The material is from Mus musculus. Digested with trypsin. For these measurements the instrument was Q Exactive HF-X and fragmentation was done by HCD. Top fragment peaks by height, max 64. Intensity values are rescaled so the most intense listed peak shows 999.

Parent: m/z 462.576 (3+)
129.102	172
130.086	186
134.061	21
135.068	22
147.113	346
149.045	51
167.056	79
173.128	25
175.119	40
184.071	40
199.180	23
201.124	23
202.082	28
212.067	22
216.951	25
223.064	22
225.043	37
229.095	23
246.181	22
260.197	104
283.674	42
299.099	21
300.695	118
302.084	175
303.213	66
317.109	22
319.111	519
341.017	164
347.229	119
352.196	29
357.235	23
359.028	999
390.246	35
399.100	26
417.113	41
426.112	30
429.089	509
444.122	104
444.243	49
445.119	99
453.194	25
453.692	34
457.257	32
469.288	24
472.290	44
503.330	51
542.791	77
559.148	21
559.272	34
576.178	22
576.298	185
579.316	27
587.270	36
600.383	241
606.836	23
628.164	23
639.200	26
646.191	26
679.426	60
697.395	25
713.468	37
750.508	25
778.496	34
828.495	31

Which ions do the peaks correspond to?
147.113,y1 +K
303.213,y2 +R
390.246,y3 +S
503.330,y4 +L
600.383,y5 +P
300.695,y5²⁺
713.468,y6 +L
357.235,y6²⁺
828.495,y7 +D
579.316,y11²⁺
229.095,b2 +NN
129.102,y1-H2O
130.086,y1-NH3
212.067,b2-NH3

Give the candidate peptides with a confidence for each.
NNGNSADLPLSRK 0.99

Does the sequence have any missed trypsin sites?
Total missed: 1 (after R12).

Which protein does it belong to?
OTU domain-containing protein 4 (Otud4, B2RRE7), residues 232 to 244.

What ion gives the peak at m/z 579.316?
Identity of m/z 579.316: y11²⁺ - the last 11 residues (GNSADLPLSRK), charge 2+.

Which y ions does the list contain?
y1, y2, y3, y4, y5, y6, y7 and y11.